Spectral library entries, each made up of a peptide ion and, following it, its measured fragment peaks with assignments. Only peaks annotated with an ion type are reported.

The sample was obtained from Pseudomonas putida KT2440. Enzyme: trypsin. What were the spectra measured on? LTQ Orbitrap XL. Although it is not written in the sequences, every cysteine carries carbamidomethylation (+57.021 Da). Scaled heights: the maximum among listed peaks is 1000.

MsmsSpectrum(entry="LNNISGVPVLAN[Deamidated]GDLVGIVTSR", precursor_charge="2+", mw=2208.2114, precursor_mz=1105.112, peaks=[
    (228.133, 51, "b2"),
    (342.175, 137, "b3"),
    (462.267, 15, "y4"),
    (632.378, 32, "y6"),
    (681.353, 127, "b7-NH3"),
    (698.375, 90, "b7"),
    (1016.573, 146, "y10"),
    (1131.598, 67, "y11"),
    (1202.625, 62, "y12"),
    (1315.718, 76, "y13"),
    (1511.839, 1000, "y15"),
    (1667.933, 47, "y17"),
    (1754.966, 98, "y18")
])
ID confidence: secure, 99%